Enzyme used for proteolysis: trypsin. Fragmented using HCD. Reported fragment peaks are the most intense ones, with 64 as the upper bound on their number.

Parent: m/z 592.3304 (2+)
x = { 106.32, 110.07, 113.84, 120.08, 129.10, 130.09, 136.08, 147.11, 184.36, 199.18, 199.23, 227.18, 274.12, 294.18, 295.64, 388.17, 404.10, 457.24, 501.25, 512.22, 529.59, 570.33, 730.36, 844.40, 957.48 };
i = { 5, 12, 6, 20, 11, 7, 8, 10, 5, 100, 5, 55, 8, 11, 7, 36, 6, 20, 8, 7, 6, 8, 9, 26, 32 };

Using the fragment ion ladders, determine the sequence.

For the precursor at m/z 592.3304 in charge state 2+, the neutral mass is 1182.646 Da.

y series from the C-terminal end, starting value H2O + H+ (19.018):
y1 147.11: +128.09 = K
y2 294.18: +147.07 = F
y3 457.24: +163.06 = Y
y4 570.33: +113.09 = L/I
y5 730.36: +160.03 = C(+57.02)
y6 844.40: +114.04 = N
y7 957.48: +113.08 = L/I
Remaining mass between the last y ion and MH+: 226.17 = a mass that would fit L/I + L/I

Reading, N- to C-terminus: [226.17]LNC(cam)LYFK (unresolved stretches are given as masses). Leu and Ile weigh the same, so both are written L.

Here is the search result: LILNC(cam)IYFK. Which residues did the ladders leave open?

LI accounts for the 226.17 gap (calc. 226.168).
The peptide's calculated mass is 1182.647 Da.

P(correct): 0.99
Fragment ions: imm. F (120.08), y1-H2O (129.10), y1-NH3 (130.09), imm. Y (136.08), y1 (147.11), a2 (199.18), b2 (227.18), int. C(cam)I (274.12), y2 (294.18), int. LNC(cam) (388.17), y3 (457.24), int. ILNC(cam) (501.25), y4 (570.33), y5 (730.36), y6 (844.40), y7 (957.48)